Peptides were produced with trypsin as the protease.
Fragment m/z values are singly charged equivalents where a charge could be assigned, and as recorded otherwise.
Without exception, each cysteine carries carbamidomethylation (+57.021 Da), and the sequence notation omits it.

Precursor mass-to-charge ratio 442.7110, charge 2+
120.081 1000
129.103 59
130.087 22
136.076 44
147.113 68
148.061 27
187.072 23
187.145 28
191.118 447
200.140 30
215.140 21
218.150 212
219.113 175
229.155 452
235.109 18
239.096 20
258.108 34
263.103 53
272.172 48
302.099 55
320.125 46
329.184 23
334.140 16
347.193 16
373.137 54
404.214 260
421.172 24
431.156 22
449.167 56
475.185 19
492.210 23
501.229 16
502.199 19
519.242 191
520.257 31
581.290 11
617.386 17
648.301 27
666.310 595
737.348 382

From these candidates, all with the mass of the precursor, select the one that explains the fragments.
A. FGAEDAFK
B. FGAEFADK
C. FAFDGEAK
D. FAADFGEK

C, namely FAFDGEAK. b and y ions that find a matching peak: 2 for A, 2 for B, 8 for C and 4 for D.

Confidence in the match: near certain, 99%
Identified fragments: 147.113 is y1; 218.150 is y2; 347.193 is y3; 404.214 is y4; 519.242 is y5; 666.310 is y6; 737.348 is y7; 219.113 is b2; 129.103 is y1-H2O; 130.087 is y1-NH3; 200.140 is y2-H2O; 329.184 is y3-H2O; 501.229 is y5-H2O; 648.301 is y6-H2O; 191.118 is a2; 187.072 is GE internal; 235.109 is FD-CO internal; 258.108 is GEA internal; 263.103 is FD internal; 302.099 is DGE internal; 320.125 is FDG internal; 334.140 is AFD internal; 373.137 is DGEA internal; 449.167 is FDGE internal; 120.081 is immonium F